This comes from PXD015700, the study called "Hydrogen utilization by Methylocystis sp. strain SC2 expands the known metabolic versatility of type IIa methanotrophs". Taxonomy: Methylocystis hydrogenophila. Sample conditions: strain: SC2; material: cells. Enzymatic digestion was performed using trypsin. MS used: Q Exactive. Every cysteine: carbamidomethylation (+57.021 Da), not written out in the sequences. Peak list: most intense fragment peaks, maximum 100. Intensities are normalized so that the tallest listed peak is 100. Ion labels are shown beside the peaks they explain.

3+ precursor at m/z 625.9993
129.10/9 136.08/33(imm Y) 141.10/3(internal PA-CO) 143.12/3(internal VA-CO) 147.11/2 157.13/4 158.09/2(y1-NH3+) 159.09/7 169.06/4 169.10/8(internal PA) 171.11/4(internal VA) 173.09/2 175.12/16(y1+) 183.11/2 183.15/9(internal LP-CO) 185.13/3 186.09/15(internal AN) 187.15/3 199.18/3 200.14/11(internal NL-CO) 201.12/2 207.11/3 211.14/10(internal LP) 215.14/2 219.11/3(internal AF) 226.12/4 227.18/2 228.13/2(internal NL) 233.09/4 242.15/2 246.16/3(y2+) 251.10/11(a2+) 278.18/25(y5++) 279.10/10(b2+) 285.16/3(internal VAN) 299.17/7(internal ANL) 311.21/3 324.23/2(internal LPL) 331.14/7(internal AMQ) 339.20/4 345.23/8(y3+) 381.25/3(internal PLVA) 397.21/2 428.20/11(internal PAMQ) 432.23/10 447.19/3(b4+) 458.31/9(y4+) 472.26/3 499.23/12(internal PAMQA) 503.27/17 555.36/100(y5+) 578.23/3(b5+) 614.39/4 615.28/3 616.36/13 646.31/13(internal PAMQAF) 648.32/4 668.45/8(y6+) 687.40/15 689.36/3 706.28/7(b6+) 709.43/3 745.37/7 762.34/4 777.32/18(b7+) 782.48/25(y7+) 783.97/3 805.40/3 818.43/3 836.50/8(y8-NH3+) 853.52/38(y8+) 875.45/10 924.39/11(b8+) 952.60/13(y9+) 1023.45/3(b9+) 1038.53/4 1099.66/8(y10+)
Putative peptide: YDPAMQAFVANLPLVAR, 99%
Mods: none
Chemical formula: C86H134N22O23S
Mass error: +2.5 ppm
Intensity explained: 73%
Bond coverage: 14 of 16
Protein match: RNA polymerase sigma-54 factor (rpoN, A0ABX6EIQ9)
Position in protein: 245-261
Residues whose order the peaks leave open: Y1-D2, P3-A4